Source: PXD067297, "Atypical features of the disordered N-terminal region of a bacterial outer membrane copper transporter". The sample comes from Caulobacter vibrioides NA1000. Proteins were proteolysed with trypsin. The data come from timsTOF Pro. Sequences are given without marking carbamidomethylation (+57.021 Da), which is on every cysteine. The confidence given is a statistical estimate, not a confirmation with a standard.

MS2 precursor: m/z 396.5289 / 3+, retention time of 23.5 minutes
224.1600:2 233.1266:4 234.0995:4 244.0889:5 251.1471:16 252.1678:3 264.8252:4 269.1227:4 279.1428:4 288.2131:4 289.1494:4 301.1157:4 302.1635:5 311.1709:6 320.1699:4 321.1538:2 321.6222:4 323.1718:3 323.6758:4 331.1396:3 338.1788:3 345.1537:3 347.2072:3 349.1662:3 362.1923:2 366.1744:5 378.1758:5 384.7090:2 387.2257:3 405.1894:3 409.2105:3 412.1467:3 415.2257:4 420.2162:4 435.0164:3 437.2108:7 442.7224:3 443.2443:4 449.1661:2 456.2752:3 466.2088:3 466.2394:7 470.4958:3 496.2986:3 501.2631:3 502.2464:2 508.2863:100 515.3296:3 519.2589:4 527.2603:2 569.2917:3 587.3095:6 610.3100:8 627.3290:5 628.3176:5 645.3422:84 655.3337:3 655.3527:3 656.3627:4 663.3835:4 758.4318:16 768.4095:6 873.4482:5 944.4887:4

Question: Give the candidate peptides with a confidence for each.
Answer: EGGADIHLGYR
Certainty: firm

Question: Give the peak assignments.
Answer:
* 338.1788 = y2
* 508.2863 = y4
* 645.3422 = y5
* 323.1718 = y5(2+)
* 758.4318 = y6
* 873.4482 = y7
* 944.4887 = y8
* 501.2631 = y9(2+)
* 244.0889 = b3
* 320.1699 = y2-18
* 321.1538 = y2-17
* 378.1758 = y3-17
* 628.3176 = y5-17
* 412.1467 = b5-18
* 251.1471 = IH internal
* 366.1744 = DIH internal
* 437.2108 = ADIH internal

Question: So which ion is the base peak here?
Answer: m/z 508.2863 is labelled y4, which refers to the last 4 residues (LGYR), charge 1+.